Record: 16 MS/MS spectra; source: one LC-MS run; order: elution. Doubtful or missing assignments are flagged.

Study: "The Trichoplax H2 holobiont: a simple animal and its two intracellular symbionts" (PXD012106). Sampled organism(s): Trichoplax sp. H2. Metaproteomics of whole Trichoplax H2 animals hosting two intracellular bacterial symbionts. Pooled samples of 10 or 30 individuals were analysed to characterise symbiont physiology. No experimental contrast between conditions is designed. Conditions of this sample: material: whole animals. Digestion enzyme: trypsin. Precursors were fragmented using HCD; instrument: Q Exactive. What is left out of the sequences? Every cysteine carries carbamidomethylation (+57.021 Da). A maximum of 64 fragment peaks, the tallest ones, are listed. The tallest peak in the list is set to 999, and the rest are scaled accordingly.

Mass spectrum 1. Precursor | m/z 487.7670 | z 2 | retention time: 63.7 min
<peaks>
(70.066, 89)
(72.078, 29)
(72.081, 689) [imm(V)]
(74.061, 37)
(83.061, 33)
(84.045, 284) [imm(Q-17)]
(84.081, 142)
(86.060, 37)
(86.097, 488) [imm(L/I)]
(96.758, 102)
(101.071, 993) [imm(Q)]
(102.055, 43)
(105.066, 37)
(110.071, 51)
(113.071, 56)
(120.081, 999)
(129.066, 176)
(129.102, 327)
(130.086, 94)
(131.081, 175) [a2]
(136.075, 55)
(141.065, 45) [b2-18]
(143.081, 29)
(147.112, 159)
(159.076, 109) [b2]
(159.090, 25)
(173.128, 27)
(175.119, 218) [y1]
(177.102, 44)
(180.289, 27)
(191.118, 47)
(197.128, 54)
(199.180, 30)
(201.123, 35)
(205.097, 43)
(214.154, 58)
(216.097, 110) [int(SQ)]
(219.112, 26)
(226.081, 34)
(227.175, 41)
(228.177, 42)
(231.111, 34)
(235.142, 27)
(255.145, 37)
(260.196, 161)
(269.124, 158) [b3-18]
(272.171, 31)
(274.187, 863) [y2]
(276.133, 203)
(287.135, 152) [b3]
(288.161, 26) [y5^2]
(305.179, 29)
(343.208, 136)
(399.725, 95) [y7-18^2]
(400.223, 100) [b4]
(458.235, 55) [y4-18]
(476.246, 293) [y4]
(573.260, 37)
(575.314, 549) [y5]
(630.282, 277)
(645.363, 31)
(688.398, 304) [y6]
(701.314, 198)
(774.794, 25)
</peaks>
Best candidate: ASQIVSDVR
Estimated confidence: 0.99
Modifications: none | Elemental formula: C40H71N13O15 | Monoisotopic mass: 973.5193 Da | Matched intensity: 57% | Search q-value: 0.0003

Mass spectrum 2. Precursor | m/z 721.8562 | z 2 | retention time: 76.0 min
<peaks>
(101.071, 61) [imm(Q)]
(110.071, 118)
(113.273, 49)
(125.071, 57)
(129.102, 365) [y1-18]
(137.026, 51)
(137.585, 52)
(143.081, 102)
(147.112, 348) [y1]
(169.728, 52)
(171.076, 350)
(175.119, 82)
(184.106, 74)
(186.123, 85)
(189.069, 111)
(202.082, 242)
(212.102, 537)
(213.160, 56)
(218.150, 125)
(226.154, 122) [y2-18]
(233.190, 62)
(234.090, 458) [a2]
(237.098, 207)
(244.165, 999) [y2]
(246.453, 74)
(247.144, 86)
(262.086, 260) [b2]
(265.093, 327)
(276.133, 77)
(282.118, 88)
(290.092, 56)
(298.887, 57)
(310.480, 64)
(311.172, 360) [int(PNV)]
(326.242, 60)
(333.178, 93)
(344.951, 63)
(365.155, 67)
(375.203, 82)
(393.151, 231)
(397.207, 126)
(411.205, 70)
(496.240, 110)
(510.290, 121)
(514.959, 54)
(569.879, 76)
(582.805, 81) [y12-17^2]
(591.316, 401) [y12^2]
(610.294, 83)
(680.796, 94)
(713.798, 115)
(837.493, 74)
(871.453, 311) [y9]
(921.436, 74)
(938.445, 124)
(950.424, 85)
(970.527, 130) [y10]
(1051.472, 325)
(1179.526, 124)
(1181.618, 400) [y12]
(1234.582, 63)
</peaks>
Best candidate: CTPNVGTGQNAVPK
Estimated confidence: 0.90
Modifications: only the fixed ones | Elemental formula: C59H99N19O21S | Monoisotopic mass: 1441.6984 Da | Matched intensity: 44% | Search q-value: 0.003

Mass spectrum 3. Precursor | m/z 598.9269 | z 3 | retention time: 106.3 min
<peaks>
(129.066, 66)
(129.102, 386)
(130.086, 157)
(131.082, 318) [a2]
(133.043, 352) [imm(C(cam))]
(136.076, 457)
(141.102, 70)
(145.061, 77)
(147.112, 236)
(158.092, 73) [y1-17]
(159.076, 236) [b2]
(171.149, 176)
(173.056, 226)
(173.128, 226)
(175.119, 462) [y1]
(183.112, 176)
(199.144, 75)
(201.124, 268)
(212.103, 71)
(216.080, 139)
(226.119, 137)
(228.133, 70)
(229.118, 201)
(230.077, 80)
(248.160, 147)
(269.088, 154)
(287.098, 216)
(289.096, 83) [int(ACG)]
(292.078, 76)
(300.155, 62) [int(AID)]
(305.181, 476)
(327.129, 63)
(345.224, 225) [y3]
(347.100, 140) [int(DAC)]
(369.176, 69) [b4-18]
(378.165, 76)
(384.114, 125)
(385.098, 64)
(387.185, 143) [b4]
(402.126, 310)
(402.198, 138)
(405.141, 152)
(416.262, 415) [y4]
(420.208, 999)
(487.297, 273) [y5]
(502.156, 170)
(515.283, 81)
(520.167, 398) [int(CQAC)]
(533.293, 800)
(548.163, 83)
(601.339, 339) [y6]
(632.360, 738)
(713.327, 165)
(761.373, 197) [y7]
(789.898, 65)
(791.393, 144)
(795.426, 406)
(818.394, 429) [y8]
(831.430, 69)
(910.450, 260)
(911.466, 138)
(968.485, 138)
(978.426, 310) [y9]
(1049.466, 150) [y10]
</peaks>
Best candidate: SAIDACQACGCNAAGIR
Estimated confidence: 0.99
Modifications: only the fixed ones | Elemental formula: C68H115N25O26S3 | Monoisotopic mass: 1793.7607 Da | Matched intensity: 33% | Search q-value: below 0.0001

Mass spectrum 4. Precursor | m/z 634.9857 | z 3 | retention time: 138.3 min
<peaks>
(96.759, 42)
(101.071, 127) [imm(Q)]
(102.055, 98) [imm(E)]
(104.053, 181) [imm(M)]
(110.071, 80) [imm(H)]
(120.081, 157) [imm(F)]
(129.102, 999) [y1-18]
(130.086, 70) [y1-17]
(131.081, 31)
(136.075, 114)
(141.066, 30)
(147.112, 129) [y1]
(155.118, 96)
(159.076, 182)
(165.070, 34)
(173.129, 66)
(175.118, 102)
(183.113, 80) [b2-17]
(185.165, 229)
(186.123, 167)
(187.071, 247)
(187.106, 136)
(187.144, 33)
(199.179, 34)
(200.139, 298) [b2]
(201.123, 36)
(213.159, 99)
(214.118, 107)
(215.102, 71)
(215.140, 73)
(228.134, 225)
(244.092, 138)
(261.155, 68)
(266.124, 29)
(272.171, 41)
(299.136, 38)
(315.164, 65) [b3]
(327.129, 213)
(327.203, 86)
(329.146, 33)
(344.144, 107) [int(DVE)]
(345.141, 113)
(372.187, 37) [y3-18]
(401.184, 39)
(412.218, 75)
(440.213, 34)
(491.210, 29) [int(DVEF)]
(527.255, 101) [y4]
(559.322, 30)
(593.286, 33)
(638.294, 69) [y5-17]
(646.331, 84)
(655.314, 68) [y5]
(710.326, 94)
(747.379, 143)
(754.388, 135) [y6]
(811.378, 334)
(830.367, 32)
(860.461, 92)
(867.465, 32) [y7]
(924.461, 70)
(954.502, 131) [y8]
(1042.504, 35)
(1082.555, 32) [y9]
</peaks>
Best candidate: AKDVEFMQSLVQHQDK
Estimated confidence: 0.99
Modifications: none | Elemental formula: C82H131N23O27S | Monoisotopic mass: 1901.9305 Da | Matched intensity: 43% | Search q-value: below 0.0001
Likely also present: DAGTITGM(+15.99)TVMR (2+, m/z 634.80): y1 175.118, b2 187.071, b3 244.092, b4 345.141, y6 710.326, y7 811.378, y8 924.461

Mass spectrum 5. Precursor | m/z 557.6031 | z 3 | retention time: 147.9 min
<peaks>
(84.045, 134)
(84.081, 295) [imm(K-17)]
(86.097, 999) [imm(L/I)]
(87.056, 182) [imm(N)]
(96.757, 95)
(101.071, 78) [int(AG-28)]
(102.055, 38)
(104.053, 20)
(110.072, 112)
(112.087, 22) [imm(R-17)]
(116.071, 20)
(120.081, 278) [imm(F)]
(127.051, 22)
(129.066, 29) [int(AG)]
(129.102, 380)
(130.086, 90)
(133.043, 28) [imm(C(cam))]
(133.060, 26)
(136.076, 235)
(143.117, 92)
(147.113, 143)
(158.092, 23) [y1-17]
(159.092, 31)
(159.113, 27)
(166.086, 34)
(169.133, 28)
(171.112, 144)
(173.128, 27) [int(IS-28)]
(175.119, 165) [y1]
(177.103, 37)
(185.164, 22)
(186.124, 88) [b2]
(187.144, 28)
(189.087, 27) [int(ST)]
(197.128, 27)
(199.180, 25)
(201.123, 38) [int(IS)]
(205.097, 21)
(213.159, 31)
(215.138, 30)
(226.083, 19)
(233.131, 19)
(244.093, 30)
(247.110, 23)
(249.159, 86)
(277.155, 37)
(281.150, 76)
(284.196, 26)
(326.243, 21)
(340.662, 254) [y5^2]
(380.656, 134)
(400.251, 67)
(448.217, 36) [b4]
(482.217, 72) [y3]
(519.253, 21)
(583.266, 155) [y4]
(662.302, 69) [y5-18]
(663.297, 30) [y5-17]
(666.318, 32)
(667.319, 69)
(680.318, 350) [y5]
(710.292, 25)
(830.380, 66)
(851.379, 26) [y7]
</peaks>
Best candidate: GKFDISTAGNPTCFR
Estimated confidence: 0.99
Modifications: only the fixed ones | Elemental formula: C72H111N21O23S | Monoisotopic mass: 1669.7882 Da | Matched intensity: 55% | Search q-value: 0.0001

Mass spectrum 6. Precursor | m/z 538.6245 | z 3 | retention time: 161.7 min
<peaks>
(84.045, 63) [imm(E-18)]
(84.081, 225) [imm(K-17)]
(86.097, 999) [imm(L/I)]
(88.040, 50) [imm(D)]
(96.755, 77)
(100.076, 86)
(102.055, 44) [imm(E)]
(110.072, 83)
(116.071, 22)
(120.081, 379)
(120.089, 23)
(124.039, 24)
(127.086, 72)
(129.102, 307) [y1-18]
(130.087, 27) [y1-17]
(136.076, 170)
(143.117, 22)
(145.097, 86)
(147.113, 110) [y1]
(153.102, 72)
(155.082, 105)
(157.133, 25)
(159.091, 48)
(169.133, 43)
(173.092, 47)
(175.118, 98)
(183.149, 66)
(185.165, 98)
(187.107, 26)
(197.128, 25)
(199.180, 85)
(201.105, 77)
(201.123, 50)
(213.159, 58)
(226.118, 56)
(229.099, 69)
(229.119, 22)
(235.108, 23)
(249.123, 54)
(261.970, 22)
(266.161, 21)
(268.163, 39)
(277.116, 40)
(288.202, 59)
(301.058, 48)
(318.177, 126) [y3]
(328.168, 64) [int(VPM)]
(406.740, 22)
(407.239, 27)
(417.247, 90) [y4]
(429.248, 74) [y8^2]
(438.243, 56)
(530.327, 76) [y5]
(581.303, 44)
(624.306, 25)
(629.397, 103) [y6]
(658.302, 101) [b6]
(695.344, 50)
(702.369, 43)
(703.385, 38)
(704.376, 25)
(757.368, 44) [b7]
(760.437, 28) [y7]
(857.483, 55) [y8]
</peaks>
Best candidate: VKDAEDVPMVLVGNK
Estimated confidence: 0.99
Modifications: none | Elemental formula: C70H120N18O23S | Monoisotopic mass: 1612.8494 Da | Matched intensity: 48% | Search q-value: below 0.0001

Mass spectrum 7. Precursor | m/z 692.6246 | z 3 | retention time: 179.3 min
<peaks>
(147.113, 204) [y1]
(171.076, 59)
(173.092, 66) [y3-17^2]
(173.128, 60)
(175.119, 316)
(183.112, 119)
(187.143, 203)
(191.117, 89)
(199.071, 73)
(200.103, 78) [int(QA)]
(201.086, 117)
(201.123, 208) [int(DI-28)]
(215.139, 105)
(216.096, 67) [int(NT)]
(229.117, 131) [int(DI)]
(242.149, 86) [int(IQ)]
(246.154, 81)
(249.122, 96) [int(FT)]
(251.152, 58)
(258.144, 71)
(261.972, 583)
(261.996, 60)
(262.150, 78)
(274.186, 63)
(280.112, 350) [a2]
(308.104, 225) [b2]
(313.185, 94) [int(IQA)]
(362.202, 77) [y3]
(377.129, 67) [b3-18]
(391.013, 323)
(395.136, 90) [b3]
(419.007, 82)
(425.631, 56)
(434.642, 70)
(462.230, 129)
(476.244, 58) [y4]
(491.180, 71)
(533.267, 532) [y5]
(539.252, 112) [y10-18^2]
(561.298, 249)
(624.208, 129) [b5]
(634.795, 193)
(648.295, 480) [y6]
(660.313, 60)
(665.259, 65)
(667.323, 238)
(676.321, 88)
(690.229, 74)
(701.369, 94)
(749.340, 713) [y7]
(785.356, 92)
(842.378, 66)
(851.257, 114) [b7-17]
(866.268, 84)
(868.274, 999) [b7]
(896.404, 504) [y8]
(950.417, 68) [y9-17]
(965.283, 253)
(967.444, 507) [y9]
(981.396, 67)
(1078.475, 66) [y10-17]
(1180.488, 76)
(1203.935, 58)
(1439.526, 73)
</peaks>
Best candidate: CFSNDEDIQAFTDGNNTK
Estimated confidence: 0.99
Modifications: only the fixed ones | Elemental formula: C85H126N24O35S | Monoisotopic mass: 2074.8538 Da | Matched intensity: 57% | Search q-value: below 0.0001

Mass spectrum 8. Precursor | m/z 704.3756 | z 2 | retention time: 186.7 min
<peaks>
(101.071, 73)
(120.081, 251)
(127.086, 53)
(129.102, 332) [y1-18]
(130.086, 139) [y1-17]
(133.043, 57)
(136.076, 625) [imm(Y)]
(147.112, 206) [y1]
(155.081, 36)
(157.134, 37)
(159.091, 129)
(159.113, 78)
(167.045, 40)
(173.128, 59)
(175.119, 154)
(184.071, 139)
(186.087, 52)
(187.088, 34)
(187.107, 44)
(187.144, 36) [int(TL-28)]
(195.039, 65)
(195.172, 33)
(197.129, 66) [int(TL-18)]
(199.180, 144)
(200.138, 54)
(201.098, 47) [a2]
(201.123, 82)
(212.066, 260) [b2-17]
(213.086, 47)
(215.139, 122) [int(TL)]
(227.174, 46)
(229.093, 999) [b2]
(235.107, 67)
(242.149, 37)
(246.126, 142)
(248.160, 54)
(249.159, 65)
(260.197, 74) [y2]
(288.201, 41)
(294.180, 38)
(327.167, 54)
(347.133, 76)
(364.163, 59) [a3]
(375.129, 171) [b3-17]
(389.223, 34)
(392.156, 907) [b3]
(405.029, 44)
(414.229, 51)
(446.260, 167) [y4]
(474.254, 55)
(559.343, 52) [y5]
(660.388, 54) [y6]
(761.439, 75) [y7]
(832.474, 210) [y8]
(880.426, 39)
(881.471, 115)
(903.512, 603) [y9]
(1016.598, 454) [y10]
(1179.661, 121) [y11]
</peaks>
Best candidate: NNYIAATTLGEIK
Estimated confidence: 0.99
Modifications: none | Elemental formula: C62H102N16O21 | Monoisotopic mass: 1406.7405 Da | Matched intensity: 69% | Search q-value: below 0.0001

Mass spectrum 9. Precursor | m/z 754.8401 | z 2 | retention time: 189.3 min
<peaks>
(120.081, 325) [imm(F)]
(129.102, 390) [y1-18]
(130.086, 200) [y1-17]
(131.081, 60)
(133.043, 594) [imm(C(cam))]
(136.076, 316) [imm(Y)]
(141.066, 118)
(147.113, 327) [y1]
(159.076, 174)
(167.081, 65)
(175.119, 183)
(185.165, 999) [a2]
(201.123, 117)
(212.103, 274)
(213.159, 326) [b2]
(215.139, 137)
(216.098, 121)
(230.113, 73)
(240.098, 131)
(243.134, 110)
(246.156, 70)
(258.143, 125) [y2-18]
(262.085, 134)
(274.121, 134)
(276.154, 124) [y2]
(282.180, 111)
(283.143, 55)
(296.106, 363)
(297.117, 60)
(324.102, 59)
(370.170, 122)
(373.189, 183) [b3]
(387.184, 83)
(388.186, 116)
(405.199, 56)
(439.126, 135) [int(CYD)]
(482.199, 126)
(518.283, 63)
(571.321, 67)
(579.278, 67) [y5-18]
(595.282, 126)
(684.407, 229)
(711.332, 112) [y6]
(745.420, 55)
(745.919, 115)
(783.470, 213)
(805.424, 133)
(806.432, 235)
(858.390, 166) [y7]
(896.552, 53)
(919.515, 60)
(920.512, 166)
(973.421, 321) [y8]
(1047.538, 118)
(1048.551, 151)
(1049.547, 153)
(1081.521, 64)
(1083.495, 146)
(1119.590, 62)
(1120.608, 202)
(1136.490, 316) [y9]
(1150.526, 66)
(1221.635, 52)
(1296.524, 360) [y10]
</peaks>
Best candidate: VICYDFNSSFEK
Estimated confidence: 0.99
Modifications: only the fixed ones | Elemental formula: C68H97N15O22S | Monoisotopic mass: 1507.6653 Da | Matched intensity: 49% | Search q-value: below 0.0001

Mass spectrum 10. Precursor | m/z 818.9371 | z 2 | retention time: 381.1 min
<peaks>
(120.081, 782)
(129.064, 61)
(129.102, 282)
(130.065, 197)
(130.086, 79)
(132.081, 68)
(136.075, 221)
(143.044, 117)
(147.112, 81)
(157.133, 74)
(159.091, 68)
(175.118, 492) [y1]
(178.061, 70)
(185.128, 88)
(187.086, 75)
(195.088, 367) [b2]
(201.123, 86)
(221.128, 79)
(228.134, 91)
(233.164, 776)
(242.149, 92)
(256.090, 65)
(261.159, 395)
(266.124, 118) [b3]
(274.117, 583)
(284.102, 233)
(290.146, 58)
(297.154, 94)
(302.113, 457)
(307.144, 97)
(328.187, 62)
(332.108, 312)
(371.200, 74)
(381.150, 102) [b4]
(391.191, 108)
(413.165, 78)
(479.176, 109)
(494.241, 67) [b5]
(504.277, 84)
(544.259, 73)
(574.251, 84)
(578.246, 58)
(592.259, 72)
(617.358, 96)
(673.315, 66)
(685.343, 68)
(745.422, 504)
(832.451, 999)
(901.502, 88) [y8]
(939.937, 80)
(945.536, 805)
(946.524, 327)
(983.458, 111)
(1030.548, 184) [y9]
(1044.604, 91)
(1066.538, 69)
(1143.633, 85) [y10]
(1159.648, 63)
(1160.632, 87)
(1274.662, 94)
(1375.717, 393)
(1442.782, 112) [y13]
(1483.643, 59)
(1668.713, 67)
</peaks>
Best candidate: GHADLIENATLDVIR
Estimated confidence: 0.90
Modifications: none | Elemental formula: C70H117N21O24 | Monoisotopic mass: 1635.8580 Da | Matched intensity: 13% | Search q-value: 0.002
Likely also present: LFTDDVLSGALLTDR (2+, m/z 818.43): b2 261.159, y2 290.146, y3 391.191, y4 504.277, b5 592.259, y5 617.358, y7 745.422, y8 832.451, y9 945.536, y10 1044.604, y12 1274.662

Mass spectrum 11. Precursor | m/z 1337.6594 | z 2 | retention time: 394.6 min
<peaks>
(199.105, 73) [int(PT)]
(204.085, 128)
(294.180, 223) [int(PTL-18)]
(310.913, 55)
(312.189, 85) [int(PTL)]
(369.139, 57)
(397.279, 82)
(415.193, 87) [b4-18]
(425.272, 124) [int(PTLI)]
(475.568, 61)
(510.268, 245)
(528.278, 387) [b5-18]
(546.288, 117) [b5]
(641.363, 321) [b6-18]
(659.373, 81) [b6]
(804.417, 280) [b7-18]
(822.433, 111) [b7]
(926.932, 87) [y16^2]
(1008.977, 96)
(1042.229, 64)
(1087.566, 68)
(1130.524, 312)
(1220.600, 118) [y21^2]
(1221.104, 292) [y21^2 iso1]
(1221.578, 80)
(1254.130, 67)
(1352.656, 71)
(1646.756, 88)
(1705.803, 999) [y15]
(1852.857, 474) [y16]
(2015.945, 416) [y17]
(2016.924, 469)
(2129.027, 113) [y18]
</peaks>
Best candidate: SFPTLIYFPAGENKEQIQYSGER
Estimated confidence: 0.60
Alternatives: anything else (prob. 0.40)

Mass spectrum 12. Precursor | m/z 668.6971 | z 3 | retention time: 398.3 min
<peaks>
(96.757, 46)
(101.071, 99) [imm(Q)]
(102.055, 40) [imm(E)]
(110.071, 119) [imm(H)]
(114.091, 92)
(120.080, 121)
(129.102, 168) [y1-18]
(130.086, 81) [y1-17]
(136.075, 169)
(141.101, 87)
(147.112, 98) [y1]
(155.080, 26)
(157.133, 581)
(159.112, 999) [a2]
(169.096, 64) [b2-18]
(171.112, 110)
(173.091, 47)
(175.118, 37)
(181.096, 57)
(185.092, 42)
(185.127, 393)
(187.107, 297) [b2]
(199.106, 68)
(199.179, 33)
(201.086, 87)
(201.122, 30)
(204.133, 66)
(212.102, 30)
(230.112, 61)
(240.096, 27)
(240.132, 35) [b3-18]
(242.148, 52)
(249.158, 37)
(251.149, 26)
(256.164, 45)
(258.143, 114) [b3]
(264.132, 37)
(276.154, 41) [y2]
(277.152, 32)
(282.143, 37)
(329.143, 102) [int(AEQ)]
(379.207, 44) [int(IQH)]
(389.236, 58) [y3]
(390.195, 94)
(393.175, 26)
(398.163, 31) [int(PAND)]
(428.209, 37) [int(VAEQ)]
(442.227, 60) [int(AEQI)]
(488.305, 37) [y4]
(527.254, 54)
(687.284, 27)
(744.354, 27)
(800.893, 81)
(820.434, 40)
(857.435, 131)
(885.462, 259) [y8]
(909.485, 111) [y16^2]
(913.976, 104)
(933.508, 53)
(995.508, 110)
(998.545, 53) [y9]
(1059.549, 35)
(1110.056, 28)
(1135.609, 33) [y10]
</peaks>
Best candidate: SVAEQIIQHLPANDVLEK
Estimated confidence: 0.99
Modifications: none | Elemental formula: C88H146N24O29 | Monoisotopic mass: 2003.0688 Da | Matched intensity: 48% | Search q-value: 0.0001

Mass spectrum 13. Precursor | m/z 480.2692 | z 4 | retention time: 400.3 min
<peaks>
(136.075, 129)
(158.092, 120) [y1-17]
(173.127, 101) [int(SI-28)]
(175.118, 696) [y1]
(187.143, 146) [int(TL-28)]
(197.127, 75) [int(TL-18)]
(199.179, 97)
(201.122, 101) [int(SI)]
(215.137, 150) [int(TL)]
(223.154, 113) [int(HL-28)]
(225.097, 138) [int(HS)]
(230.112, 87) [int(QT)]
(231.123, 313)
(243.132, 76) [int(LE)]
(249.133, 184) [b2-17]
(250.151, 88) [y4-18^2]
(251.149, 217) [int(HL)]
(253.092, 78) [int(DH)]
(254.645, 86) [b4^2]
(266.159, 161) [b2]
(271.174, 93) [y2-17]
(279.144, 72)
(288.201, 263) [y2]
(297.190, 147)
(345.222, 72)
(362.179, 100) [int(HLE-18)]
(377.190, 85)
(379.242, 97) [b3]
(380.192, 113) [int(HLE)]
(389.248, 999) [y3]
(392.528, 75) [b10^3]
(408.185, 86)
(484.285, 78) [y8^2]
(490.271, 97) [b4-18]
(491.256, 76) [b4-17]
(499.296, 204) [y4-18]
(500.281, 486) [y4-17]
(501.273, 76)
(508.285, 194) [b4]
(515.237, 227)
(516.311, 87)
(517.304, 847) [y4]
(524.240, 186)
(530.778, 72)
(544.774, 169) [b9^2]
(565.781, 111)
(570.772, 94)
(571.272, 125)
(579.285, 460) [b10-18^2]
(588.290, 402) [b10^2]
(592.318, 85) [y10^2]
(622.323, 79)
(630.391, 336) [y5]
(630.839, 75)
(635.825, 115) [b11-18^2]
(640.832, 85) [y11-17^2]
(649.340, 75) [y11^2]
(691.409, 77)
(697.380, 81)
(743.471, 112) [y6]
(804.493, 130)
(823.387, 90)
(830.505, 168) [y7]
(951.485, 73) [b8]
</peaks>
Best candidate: KHLEINTDHSIIQTLR
Estimated confidence: 0.99
Modifications: none | Elemental formula: C83H140N26O26 | Monoisotopic mass: 1917.0432 Da | Matched intensity: 77% | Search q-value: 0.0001

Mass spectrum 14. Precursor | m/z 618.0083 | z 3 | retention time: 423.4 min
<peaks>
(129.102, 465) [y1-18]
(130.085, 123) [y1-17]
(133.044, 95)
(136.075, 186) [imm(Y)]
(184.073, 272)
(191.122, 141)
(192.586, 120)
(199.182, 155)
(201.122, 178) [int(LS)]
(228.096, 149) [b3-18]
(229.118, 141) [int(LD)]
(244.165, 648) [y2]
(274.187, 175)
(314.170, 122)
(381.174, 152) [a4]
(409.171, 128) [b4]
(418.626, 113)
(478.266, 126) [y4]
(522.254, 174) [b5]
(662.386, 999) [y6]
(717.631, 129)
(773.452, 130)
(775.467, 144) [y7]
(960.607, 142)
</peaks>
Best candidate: SSAYIVLDDLIALSFPK
Estimated confidence: 0.90
Modifications: none | Elemental formula: C87H138N18O26 | Monoisotopic mass: 1851.0030 Da | Matched intensity: 69% | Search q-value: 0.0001

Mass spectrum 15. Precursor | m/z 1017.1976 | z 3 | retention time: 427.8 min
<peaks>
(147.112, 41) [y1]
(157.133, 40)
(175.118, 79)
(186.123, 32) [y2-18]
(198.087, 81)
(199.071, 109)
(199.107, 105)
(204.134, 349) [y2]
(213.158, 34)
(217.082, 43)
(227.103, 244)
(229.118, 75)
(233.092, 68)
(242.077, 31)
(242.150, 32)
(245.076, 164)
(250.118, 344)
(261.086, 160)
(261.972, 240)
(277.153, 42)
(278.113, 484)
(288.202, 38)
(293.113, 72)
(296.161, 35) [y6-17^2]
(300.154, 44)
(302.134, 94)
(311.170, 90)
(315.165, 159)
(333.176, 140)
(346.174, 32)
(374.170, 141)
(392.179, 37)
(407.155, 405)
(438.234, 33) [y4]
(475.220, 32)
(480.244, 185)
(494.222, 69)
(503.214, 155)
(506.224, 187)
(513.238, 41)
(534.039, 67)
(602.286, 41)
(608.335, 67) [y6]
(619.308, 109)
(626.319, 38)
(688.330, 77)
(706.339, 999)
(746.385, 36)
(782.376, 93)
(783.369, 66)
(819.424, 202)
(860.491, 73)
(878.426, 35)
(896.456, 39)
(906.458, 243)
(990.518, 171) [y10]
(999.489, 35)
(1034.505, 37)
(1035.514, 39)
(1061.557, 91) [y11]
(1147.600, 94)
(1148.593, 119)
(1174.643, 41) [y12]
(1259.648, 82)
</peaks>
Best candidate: FIAGDEISIADLM(+15.99)AIGELIAPDGIGIYAGK
Estimated confidence: 0.90
Modifications: oxidation on M13 | Elemental formula: C138H221N31O44S | Monoisotopic mass: 3048.5729 Da | Matched intensity: 11% | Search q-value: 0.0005

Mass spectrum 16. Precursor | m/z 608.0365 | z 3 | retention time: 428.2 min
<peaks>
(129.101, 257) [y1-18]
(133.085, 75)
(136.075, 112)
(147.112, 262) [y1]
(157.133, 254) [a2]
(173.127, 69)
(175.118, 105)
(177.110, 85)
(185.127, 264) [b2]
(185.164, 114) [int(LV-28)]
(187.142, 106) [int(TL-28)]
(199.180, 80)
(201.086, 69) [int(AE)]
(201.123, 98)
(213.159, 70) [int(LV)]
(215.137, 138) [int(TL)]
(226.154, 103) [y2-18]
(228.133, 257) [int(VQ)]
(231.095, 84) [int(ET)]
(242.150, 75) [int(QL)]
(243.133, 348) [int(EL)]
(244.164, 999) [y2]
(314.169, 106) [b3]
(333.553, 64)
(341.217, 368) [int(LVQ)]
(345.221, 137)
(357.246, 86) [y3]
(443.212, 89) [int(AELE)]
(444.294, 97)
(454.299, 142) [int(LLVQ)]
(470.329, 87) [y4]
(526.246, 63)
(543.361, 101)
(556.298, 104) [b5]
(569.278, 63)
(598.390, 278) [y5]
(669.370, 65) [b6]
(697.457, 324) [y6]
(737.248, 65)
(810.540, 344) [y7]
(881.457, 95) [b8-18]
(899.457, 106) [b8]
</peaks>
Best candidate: IAELELETLLVQLLPK
Estimated confidence: 0.99
Modifications: none | Elemental formula: C85H148N18O25 | Monoisotopic mass: 1821.0863 Da | Matched intensity: 82% | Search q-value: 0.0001